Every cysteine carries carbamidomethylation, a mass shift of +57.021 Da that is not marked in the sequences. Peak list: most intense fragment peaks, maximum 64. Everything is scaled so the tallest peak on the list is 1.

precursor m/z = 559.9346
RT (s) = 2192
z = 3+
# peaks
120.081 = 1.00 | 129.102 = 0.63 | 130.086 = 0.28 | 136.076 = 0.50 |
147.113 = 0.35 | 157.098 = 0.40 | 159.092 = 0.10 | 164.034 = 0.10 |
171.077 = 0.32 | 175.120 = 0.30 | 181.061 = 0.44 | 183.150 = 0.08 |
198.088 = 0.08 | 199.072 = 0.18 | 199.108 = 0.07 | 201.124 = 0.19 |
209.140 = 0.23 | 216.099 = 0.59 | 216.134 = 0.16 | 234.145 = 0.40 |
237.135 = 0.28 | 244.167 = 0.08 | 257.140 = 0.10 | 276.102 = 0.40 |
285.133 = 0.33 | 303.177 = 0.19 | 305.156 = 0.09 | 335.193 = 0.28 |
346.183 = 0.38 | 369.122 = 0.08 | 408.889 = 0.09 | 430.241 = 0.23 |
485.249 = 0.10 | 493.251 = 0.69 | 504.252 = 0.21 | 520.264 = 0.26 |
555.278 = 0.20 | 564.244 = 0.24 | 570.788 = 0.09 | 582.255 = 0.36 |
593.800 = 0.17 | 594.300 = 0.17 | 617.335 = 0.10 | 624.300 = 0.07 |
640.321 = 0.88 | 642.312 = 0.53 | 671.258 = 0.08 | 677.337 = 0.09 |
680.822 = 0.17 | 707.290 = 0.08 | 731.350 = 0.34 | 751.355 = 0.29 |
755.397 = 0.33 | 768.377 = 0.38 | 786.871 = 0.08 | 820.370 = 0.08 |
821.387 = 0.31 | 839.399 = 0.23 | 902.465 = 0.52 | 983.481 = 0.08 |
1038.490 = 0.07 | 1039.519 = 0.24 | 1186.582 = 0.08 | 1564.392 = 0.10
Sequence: HVEESLGSAQFFGNR
Estimated confidence: 0.99
Modified residues: none
Formula: C73H108N22O24
Theoretical neutral mass: 1676.7907 Da
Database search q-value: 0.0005
Ion assignments:
175.12: y1
346.18: y3
493.25: y4
640.32: y5
768.38: y6
983.48: y9
237.14: b2
582.26: b5
839.40: b8
1038.49: b10
751.36: y6-NH3
564.24: b5-H2O
677.34: b6-H2O
821.39: b8-H2O
209.14: a2
198.09: internal-GSA-H2O
216.10: internal-GSA
120.08: Imm-F

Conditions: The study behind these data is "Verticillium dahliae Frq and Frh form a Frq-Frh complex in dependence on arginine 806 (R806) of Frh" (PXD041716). Source organism: Verticillium dahliae JR2. Sample conditions: strain: JR2; material: mycelium; medium: simulated xylem medium (liquid); time: 2 days. Proteins were cut into peptides with trypsin. Instrument: Q Exactive HF (fragmentation by HCD).